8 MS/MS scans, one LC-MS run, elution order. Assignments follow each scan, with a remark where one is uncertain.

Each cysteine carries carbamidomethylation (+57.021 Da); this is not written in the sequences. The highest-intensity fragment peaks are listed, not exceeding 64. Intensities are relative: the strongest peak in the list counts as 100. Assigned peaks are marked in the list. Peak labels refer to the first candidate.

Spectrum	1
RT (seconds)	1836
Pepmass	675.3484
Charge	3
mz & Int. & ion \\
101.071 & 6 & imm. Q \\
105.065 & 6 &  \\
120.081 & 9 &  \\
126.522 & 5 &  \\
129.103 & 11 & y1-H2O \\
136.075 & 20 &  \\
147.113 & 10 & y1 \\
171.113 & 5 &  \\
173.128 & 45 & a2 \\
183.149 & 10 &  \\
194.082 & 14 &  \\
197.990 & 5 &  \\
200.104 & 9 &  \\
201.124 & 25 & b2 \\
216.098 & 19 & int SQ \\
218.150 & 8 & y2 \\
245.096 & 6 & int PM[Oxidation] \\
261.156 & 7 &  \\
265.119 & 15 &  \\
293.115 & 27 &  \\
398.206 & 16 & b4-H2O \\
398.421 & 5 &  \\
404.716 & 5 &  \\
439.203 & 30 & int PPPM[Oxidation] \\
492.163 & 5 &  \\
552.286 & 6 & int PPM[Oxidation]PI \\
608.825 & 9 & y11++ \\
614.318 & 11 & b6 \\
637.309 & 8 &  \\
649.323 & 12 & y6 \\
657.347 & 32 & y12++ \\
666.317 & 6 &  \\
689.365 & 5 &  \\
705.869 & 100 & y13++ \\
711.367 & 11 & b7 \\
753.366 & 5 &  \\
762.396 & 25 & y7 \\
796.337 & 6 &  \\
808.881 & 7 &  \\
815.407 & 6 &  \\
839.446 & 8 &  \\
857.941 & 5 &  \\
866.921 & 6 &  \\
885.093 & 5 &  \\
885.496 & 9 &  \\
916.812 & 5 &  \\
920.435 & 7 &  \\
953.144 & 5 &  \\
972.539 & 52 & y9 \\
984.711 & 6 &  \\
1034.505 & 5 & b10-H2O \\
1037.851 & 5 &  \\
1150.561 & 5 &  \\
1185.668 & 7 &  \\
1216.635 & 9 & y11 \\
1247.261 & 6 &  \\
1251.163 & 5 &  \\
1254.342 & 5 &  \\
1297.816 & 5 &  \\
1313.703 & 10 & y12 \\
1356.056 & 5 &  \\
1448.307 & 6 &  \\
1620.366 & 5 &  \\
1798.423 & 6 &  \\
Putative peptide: SLSQPTPPPM[Oxidation]PILSQSEAK
Conf.: near certain, 99%
Modified residues: oxidation on M10
Formula: C88H146N22O30S
Bond coverage: 9 of 18
Taxon: Homo sapiens

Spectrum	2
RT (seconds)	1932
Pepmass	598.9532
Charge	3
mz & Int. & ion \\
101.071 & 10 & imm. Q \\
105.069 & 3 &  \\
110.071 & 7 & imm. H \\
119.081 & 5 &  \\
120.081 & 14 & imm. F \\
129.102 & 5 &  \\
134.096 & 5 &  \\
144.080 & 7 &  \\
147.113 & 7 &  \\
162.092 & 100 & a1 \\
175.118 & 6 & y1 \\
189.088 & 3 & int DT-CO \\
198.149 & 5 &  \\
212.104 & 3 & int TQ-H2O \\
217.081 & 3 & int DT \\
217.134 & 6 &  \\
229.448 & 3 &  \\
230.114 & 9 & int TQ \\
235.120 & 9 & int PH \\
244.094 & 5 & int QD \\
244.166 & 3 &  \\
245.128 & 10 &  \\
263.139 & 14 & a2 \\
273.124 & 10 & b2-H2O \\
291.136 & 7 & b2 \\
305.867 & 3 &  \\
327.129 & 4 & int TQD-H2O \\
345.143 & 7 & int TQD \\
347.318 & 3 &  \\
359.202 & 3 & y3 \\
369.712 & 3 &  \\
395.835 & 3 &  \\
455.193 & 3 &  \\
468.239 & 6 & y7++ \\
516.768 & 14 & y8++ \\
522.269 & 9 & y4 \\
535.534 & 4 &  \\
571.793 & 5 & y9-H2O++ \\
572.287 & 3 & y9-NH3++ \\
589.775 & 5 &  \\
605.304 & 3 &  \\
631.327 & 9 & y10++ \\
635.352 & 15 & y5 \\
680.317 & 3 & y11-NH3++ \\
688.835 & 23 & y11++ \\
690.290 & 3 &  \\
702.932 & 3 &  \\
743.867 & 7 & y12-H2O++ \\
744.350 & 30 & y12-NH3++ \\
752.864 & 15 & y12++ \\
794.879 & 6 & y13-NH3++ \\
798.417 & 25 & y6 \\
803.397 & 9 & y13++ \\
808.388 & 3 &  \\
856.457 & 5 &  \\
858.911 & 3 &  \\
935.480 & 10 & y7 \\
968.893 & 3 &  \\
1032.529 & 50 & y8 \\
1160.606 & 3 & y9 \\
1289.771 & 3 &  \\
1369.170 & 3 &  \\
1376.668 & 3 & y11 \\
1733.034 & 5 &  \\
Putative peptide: [Acetyl]-FTQDTQPHYIYSPR
Conf.: near certain, 99%
Modified residues: acetylation on the N-terminus
Formula: C82H115N21O25
Bond coverage: 12 of 13
Taxon: Homo sapiens

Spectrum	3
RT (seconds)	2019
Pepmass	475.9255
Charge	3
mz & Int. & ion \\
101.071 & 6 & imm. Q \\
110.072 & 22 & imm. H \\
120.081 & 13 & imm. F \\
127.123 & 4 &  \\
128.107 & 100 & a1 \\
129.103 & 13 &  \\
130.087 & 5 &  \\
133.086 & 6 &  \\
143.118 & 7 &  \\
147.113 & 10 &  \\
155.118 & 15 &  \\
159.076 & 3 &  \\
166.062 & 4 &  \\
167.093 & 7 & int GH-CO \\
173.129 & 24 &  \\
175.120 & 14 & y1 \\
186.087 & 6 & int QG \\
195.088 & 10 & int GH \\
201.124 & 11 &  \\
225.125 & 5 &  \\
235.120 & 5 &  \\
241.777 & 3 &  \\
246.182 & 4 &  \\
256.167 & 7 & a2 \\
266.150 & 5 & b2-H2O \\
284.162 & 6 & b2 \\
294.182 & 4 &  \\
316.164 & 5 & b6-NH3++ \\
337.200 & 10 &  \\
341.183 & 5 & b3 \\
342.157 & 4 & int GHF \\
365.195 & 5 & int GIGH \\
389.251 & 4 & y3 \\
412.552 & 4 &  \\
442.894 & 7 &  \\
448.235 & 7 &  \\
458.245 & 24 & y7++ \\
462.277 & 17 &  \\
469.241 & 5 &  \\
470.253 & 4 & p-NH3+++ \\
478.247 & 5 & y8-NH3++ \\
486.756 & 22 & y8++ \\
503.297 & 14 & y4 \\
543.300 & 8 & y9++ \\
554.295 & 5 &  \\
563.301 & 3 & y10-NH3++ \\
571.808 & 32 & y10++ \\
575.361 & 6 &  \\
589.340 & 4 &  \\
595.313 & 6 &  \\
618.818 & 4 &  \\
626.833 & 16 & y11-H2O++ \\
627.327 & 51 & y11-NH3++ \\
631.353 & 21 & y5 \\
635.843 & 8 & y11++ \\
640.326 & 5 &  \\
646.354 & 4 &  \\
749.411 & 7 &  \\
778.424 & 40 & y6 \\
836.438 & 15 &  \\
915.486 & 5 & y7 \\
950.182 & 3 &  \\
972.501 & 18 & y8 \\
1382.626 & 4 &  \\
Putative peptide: [Acetyl]-LQGIGHFQNTIR
Conf.: near certain, 99%
Modified residues: acetylation on the N-terminus
Formula: C63H100N20O18
Bond coverage: 10 of 11
Taxon: Homo sapiens

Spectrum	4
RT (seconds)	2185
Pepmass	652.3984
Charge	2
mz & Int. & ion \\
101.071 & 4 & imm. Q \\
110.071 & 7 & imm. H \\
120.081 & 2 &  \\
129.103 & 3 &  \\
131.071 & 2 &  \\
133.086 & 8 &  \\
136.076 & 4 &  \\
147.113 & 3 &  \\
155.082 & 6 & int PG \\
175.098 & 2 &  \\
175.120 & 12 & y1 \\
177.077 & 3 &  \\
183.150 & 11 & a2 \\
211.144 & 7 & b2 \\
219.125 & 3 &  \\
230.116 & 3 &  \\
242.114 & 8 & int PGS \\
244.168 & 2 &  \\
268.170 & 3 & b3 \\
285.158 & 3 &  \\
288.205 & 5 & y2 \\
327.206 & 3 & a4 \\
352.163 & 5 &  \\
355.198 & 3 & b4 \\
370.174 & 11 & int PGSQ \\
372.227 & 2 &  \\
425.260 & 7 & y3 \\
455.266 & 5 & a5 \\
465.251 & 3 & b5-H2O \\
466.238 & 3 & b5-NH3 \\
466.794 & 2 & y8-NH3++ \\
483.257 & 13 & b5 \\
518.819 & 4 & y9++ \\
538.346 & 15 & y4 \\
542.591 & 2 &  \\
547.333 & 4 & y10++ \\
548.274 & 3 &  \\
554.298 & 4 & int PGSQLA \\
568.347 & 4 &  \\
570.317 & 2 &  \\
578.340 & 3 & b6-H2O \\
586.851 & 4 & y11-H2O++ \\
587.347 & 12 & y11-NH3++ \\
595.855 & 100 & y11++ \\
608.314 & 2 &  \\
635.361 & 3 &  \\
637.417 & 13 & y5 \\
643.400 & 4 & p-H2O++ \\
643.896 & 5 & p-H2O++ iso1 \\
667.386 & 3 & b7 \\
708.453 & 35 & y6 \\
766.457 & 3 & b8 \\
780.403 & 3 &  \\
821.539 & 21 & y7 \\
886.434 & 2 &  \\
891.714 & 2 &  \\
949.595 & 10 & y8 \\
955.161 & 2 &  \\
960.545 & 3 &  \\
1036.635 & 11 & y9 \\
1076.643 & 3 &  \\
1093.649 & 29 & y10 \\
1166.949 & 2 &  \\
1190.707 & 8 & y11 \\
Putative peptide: LPGSQLAVLHIR
Conf.: near certain, 99%
Modified residues: none
Formula: C59H102N18O15
Bond coverage: 11 of 11
Taxon: Homo sapiens

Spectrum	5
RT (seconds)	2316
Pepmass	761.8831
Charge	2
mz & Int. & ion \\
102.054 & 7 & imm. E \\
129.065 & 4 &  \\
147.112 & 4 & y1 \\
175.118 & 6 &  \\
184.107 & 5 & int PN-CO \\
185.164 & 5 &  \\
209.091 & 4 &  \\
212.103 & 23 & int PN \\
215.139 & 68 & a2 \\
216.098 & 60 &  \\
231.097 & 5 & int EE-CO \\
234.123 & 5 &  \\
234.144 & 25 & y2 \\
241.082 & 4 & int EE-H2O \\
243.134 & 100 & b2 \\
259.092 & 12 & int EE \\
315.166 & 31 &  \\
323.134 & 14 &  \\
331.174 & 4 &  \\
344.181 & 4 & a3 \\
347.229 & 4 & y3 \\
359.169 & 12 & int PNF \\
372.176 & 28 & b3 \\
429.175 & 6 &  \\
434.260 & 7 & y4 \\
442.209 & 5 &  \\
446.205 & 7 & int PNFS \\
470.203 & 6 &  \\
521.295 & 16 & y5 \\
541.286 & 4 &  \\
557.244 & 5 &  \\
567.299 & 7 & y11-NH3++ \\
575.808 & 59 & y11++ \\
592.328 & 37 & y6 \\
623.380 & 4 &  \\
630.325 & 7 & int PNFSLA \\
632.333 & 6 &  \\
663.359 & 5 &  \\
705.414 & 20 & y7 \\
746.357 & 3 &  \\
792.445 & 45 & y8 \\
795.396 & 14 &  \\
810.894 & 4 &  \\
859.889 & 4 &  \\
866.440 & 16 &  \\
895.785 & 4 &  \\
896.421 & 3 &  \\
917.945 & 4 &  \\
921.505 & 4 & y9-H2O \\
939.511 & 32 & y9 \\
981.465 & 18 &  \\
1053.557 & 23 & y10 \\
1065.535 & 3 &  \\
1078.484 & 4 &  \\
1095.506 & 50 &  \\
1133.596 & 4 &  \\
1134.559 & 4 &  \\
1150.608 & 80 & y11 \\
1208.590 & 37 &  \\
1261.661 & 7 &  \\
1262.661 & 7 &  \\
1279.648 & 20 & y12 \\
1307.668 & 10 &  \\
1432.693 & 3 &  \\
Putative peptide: LEEPNFSLASSISK as its M+1 isotope
Conf.: very likely, 90%
Modified residues: none
Formula: C67H108N16O24
Bond coverage: 12 of 13
Taxon: Homo sapiens

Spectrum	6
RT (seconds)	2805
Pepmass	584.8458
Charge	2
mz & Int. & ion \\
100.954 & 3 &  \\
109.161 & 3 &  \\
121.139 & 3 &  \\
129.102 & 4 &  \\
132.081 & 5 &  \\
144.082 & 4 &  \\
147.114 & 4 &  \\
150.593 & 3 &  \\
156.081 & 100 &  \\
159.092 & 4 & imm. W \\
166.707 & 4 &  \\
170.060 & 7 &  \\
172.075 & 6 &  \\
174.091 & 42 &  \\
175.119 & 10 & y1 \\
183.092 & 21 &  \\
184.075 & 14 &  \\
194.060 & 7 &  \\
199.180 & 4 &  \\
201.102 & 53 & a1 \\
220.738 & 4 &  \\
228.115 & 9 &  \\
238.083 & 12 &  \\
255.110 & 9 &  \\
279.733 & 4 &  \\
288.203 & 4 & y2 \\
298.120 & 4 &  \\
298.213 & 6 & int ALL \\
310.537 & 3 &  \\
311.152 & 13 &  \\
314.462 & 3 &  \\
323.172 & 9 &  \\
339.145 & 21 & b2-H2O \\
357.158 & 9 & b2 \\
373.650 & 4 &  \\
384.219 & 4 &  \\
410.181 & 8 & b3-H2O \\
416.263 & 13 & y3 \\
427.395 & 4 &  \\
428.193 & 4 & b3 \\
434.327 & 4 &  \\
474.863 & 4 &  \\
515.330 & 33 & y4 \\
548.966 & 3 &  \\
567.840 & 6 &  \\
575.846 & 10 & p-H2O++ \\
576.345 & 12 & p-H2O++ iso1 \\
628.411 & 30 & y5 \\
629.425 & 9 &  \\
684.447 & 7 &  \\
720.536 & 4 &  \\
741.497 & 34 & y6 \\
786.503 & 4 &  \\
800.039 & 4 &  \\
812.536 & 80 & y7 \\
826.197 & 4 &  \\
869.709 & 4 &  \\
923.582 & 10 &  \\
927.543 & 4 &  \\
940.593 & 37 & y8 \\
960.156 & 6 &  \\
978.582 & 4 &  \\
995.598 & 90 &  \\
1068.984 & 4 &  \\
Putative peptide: [Acetyl]-WQALLVQIR
Conf.: near certain, 99%
Modified residues: acetylation on the N-terminus
Formula: C55H89N15O13
Bond coverage: 8 of 8
Taxon: Homo sapiens

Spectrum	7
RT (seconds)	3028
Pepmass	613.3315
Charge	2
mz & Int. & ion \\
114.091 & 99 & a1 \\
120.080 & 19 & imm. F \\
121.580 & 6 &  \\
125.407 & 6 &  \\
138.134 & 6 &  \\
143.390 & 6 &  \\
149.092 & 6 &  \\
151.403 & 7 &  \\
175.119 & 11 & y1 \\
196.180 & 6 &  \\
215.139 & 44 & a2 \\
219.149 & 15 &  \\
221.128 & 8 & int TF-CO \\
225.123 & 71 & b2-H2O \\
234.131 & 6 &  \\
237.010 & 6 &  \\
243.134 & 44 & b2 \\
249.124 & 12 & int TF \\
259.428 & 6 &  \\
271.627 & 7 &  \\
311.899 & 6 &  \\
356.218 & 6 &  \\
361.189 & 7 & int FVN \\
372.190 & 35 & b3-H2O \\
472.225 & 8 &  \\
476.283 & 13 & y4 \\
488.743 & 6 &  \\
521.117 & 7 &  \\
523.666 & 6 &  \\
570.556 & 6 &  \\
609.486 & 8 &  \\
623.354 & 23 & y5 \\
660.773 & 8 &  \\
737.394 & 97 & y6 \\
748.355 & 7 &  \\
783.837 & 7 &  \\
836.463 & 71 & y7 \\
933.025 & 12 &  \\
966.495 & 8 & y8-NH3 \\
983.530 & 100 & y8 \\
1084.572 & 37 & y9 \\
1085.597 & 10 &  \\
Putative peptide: [Acetyl]-VTFVNFTVTR
Conf.: near certain, 99%
Modified residues: acetylation on the N-terminus
Formula: C57H88N14O16
Bond coverage: 7 of 9
Taxon: Homo sapiens

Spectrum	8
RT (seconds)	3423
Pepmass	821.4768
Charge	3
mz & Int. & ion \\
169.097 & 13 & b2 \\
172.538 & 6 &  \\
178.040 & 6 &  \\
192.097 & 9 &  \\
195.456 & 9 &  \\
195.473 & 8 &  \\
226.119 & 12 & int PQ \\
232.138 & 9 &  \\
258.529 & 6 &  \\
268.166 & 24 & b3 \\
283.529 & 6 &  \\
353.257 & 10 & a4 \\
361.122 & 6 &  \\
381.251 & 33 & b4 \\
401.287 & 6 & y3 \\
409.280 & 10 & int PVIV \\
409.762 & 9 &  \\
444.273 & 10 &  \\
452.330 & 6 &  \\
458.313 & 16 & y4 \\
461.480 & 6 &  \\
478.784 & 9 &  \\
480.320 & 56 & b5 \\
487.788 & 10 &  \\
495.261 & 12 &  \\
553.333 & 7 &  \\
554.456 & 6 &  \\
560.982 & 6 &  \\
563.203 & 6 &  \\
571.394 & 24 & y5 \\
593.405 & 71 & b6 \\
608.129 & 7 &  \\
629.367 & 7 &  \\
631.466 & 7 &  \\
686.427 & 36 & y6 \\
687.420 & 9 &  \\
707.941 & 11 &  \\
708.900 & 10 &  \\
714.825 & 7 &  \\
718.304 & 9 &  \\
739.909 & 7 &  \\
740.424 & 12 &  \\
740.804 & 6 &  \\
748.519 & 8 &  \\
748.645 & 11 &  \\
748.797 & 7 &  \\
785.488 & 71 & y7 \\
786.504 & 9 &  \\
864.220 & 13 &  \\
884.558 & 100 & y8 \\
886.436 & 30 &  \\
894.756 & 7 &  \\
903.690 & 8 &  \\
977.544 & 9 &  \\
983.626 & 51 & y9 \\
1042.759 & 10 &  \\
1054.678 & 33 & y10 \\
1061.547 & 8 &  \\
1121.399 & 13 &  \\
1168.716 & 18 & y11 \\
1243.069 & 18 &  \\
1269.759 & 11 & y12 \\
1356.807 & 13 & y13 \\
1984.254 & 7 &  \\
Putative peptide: APVIVIPQSSISTNAVVVDLGLIR as its M+1 isotope
Conf.: likely, 70%
Runners-up: APVIVIPQ[Deamidated]SSISTNAVVVDLGLIR - long shot, 20%
The 1 Da shift has two readings: isotope or deamidation.
Taxon: Homo sapiens

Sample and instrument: Biological source: Homo sapiens. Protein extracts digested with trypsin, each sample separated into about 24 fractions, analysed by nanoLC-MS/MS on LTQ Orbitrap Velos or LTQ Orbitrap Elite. Digested with trypsin. The technique used to fragment the peptides was HCD.